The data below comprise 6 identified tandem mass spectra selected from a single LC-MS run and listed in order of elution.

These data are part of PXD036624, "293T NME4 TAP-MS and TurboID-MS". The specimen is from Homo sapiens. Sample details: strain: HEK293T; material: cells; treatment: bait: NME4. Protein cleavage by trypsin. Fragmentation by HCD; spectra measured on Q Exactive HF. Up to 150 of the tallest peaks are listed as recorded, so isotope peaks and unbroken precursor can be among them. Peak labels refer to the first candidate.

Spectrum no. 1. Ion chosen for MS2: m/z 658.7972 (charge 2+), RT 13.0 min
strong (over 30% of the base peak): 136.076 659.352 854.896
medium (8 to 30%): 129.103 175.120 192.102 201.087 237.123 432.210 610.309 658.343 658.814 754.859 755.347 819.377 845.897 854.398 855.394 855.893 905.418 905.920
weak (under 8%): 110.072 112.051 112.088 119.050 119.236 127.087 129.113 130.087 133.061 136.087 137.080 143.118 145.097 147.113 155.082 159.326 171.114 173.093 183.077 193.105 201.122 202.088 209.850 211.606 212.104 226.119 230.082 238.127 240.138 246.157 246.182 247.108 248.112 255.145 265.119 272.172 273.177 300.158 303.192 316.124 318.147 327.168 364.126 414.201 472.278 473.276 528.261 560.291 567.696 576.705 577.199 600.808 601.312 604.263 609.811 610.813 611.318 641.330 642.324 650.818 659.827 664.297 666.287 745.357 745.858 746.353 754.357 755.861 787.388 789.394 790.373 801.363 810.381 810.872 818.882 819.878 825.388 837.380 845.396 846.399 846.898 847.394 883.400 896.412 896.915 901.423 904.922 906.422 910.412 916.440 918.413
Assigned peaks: 147.11 (y1 +K) | 246.18 (y2 +V) | 472.28 (y4 +PE) | 787.39 (y7 +EGE) | 201.09 (b2 +EA) | 129.10 (y1-H2O) | 130.09 (y1-NH3) | 183.08 (b2-H2O) | 173.09 (a2) | 202.09 (b2+i)
Rank 1: EAAEEEGEPEVK
Assignment confidence: 90%
Alternatives: -
Modifications: none
Formula: C54H85N13O25
Intensity explained: 7%
From protein: Tyrosyl-DNA phosphodiesterase 2 (TDP2, O95551)
Order not shown by the fragments: E1-A2, A3-E5, E6-E8, P9-E10

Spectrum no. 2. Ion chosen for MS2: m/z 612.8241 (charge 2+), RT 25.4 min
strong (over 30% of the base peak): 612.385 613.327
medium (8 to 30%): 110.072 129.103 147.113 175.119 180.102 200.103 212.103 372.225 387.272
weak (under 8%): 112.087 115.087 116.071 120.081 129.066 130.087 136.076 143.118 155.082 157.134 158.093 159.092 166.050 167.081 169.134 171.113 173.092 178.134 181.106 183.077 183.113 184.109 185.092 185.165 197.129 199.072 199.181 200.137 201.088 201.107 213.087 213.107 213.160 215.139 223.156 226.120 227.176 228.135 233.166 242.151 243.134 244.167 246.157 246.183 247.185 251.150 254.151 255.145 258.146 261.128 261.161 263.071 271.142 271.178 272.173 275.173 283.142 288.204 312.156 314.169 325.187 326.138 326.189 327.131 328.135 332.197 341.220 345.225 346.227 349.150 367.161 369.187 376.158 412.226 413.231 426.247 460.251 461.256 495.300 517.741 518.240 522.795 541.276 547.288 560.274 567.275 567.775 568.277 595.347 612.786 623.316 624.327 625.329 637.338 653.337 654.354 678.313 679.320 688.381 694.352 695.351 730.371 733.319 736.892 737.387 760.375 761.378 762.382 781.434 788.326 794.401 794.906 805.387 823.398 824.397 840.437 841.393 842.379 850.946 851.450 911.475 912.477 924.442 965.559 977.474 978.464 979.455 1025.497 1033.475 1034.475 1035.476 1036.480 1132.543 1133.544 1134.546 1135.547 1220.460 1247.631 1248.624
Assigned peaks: 147.11 (y1 +K) | 275.17 (y2 +Q) | 412.23 (y3 +H) | 541.28 (y4 +E) | 654.35 (y5 +L) | 840.44 (y6 +W) | 911.48 (y7 +A) | 201.09 (b2 +AE) | 314.17 (b3 +L) | 129.10 (y1-H2O) | 130.09 (y1-NH3) | 258.15 (y2-NH3) | 637.34 (y5-NH3) | 823.40 (y6-NH3) | 183.08 (b2-H2O) | 173.09 (a2) | 110.07 (immonium H) | 159.09 (immonium W) | 413.23 (y3+i) | 824.40 (y6-NH3+i) | 912.48 (y7+i)
Rank 1: AELAWLEHQK
Assignment confidence: 99%
Alternatives: -
Modifications: none
Formula: C56H85N15O16
Intensity explained: 14%
From protein: Centrosome-associated protein 350 (CEP350, Q5VT06)
Order not shown by the fragments: A1-E2
Another precursor seems to contribute: IM[Oxidation]DPNIVGSEHYDVAR, charge 3, m/z 611.29; its peaks: 175.12 (y1) | 246.16 (y2) | 261.13 (b2) | 345.23 (y3) | 460.25 (y4) | 623.32 (y5) | 760.38 (y6) | 1033.48 (y9) | 1132.54 (y10)

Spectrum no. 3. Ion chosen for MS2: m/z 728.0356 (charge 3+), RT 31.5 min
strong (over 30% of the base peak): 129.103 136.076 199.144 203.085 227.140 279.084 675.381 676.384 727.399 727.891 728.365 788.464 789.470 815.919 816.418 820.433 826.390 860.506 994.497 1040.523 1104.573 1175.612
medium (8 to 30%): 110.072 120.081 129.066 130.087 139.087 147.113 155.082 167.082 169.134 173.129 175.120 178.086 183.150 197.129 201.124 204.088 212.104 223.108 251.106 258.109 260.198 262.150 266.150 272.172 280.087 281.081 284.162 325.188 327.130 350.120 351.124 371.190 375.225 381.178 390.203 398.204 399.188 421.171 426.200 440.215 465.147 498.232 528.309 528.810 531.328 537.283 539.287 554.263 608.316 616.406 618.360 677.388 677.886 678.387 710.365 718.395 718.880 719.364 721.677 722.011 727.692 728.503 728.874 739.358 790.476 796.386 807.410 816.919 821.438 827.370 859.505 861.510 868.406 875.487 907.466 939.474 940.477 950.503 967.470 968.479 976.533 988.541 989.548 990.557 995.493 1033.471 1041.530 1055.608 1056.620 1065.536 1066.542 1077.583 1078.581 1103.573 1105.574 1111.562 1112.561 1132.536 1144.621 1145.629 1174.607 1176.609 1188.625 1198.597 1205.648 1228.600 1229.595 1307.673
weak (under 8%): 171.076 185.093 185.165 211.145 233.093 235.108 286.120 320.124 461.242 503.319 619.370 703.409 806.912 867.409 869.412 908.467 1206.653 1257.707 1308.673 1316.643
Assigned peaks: 147.11 (y1 +K) | 375.23 (y3 +LD) | 503.32 (y4 +K) | 616.41 (y5 +L) | 875.49 (y8 +SGD) | 976.53 (y9 +T) | 1077.58 (y10 +T) | 1205.65 (y11 +Q) | 710.37 (y13^2 +DV) | 815.92 (y15^2 +PN) | 251.11 (b2 +YS) | 129.10 (y1-H2O) | 130.09 (y1-NH3) | 1188.63 (y11-NH3) | 806.91 (y15-H2O^2) | 807.41 (y15-NH3^2) | 233.09 (b2-H2O) | 320.12 (b3-H2O) | 421.17 (b4-H2O) | 223.11 (a2) | 136.08 (immonium Y) | 816.42 (y15^2+i) | 816.92 (y15^2+2i) | 1078.58 (y10+i) | 1206.65 (y11+i)
Rank 1: YSSTLPNDVQTTSGDLKLDK
Assignment confidence: 99%
Alternatives: -
Modifications: none
Formula: C93H152N24O36
Intensity explained: 17%
From protein: Mitochondrial nucleoid-associated protein 1 (MTNAP1, Q9BSJ5)
Order not shown by the fragments: Y1-S2, S3-L5, P6-N7, D8-V9, S13-D15, L18-D19

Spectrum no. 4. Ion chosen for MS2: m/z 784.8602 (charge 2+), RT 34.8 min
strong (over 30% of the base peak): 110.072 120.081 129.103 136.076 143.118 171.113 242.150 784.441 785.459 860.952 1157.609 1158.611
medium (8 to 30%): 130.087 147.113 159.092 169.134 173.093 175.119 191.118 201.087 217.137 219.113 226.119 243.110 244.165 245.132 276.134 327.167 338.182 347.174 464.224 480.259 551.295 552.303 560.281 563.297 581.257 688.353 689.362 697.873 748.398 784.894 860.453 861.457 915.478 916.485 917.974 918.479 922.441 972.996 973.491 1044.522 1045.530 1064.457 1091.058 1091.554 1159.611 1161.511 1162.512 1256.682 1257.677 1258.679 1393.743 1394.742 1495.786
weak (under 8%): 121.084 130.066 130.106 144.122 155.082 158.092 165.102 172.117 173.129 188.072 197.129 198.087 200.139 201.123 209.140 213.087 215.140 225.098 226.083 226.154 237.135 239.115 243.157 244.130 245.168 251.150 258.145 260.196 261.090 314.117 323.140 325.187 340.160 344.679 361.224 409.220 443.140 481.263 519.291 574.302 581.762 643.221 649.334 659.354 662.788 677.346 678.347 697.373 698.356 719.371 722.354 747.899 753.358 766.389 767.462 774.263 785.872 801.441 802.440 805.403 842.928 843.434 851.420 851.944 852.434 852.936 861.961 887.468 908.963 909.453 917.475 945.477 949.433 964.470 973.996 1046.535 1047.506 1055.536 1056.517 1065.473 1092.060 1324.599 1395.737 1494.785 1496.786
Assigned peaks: 147.11 (y1 +K) | 519.29 (y4 +MLQ) | 719.37 (y6 +EA) | 949.43 (y8 +DD) | 1064.46 (y9 +D) | 1161.51 (y10 +P) | 581.26 (y10^2) | 662.79 (y11^2 +Y) | 245.13 (b2 +LM) | 129.10 (y1-H2O) | 130.09 (y1-NH3) | 258.15 (y2-NH3) | 217.14 (a2) | 136.08 (immonium Y) | 130.11 (y1-H2O+i) | 581.76 (y10^2+i) | 1162.51 (y10+i)
Rank 1: LMYPDDDEAMLQK
Assignment confidence: 90%
Alternatives: -
Modifications: none
Formula: C67H105N15O24S2
Intensity explained: 14%
From protein: Ankyrin repeat and LEM domain-containing protein 2 (ANKLE2, Q86XL3)
Order not shown by the fragments: L1-M2, E8-A9, M10-Q12
Another precursor seems to contribute: AVAFQNPQTHVIENLHAAAYR, charge 3, m/z 784.08; its peaks: 171.11 (b2) | 175.12 (y1) | 242.15 (b3) | 338.18 (y2) | 409.22 (y3) | 480.26 (y4) | 551.30 (y5) | 688.35 (y6) | 801.44 (y7) | 915.48 (y8) | 1044.52 (y9) | 1157.61 (y10) | 1256.68 (y11) | 1393.74 (y12) | 1494.79 (y13)

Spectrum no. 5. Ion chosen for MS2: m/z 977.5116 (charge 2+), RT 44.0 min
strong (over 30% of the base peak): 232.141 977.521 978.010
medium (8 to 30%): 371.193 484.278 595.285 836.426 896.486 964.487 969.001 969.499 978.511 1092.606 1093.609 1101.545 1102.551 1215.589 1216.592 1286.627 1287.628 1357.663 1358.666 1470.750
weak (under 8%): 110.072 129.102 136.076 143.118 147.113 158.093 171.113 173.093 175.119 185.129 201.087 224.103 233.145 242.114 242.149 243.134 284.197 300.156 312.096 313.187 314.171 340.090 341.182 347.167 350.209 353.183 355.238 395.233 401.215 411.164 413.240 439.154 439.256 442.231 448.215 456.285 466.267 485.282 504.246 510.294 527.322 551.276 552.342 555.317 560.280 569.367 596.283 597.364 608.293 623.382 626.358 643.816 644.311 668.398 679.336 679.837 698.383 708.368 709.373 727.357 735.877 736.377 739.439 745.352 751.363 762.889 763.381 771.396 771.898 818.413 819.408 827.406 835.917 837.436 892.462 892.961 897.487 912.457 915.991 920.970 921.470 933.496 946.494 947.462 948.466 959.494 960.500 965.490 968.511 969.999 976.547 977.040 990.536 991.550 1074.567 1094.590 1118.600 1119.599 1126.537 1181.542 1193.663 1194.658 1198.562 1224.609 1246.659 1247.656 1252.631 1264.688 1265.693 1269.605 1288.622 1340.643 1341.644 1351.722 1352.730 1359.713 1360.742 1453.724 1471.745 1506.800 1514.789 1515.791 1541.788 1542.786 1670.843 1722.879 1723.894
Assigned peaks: 175.12 (y1 +R) | 232.14 (y2 +G) | 347.17 (y3 +D) | 448.22 (y4 +T) | 595.29 (y5 +F) | 708.37 (y6 +L) | 836.43 (y7 +Q) | 964.49 (y8 +Q) | 1101.55 (y9 +H) | 551.28 (y9^2) | 1215.59 (y10 +N) | 608.29 (y10^2) | 1286.63 (y11 +A) | 643.82 (y11^2) | 1357.66 (y12 +A) | 679.34 (y12^2) | 1470.75 (y13 +L) | 735.88 (y13^2) | 1541.79 (y14 +A) | 771.40 (y14^2) | 835.92 (y15^2 +E) | 892.46 (y16^2 +L) | 920.97 (y17^2 +G) | 171.11 (b2 +LG) | 284.20 (b3 +L) | 413.24 (b4 +E) | 484.28 (b5 +A) | 597.36 (b6 +L) | 668.40 (b7 +A) | 739.44 (b8 +A) | 990.54 (b10 +NH) | 1118.60 (b11 +Q) | 1246.66 (b12 +Q) | 1506.80 (b14 +LF) | 1722.88 (b16 +TD) | 158.09 (y1-NH3) | 818.41 (y7-H2O) | 819.41 (y7-NH3) | 947.46 (y8-NH3) | 1198.56 (y10-NH3) | 1269.61 (y11-NH3) | 1340.64 (y12-NH3) | 1453.72 (y13-NH3) | 727.36 (y13-NH3^2) | 762.89 (y14-NH3^2) | 827.41 (y15-NH3^2) | 912.46 (y17-NH3^2) | 395.23 (b4-H2O) | 466.27 (b5-H2O) | 143.12 (a2) | 456.29 (a5) | 569.37 (a6) | 968.51 (prec-H2O^2) | 969.00 (prec-NH3^2) | 173.09 (int EA-CO) | 185.13 (int AL) | 201.09 (int EA) | 242.15 (int QL) | 243.13 (int LE) | 300.16 (int GLE) | 314.17 (int LEA) | 371.19 (int GLEA) | 110.07 (immonium H) | 233.15 (y2+i) | 485.28 (b5+i) | 596.28 (y5+i) | 679.84 (y12^2+i) | 709.37 (y6+i) | 736.38 (y13^2+i) | 771.90 (y14^2+i) | 837.44 (y7+i) | 892.96 (y16^2+i) | 921.47 (y17^2+i) | 948.47 (y8-NH3+i) | 965.49 (y8+i) | 969.50 (prec-NH3^2+i) | 970.00 (prec-NH3^2+2i) | 1102.55 (y9+i) | 1119.60 (b11+i) | 1216.59 (y10+i) | 1247.66 (b12+i) | 1287.63 (y11+i) | 1288.62 (y11+2i) | 1341.64 (y12-NH3+i) | 1358.67 (y12+i) | 1471.75 (y13+i) | 1542.79 (y14+i) | 1723.89 (b16+i)
Rank 1: LGLEALAANHQQLFTDGR
Assignment confidence: 99%
Alternatives: -
Modifications: none
Formula: C85H136N26O27
Intensity explained: 56%
From protein: Tyrosine--tRNA ligase, mitochondrial (YARS2, Q9Y2Z4)
Order not shown by the fragments: none

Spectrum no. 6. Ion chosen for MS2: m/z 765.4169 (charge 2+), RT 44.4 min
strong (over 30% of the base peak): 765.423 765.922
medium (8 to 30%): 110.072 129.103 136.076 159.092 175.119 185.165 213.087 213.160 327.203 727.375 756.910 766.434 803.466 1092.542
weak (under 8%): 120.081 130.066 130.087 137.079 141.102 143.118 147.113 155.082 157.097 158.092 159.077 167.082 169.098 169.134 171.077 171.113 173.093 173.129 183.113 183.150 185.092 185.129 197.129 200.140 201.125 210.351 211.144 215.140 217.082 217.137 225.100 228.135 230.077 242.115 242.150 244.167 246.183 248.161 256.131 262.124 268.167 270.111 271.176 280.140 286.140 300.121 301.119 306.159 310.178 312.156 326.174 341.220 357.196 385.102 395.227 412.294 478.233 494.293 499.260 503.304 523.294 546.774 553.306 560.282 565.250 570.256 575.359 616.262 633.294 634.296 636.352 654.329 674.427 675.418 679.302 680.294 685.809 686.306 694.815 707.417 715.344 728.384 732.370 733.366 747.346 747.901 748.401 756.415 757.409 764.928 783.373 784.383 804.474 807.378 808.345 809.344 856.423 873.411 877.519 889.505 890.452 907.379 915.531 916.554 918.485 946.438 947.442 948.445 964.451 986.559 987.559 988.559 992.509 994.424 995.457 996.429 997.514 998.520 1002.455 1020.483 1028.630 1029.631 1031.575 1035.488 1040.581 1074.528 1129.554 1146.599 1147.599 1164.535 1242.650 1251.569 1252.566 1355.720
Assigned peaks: 175.12 (y1 +R) | 575.36 (y5) | 674.43 (y6 +V) | 803.47 (y7 +E) | 918.49 (y8 +D) | 1031.58 (y9 +I) | 1146.60 (y10 +D) | 228.14 (b2 +NL) | 499.26 (b4 +RD) | 727.38 (b6 +ID) | 856.42 (b7 +E) | 1129.55 (b10 +VSS) | 1242.65 (b11 +L) | 1355.72 (b12 +L) | 158.09 (y1-NH3) | 271.18 (y2-NH3) | 200.14 (a2) | 756.42 (prec-H2O^2) | 756.91 (prec-NH3^2) | 765.42 (prec^2) | 728.38 (b6+i) | 757.41 (prec-NH3^2+i) | 765.92 (prec^2+i) | 804.47 (y7+i) | 1147.60 (y10+i)
Rank 1: NLRDIDEVSSLLR
Assignment confidence: 99%
Alternatives: -
Modifications: none
Formula: C64H112N20O23
Intensity explained: 38%
From protein: T-complex protein 1 subunit theta (CCT8, P50990)
Order not shown by the fragments: N1-L2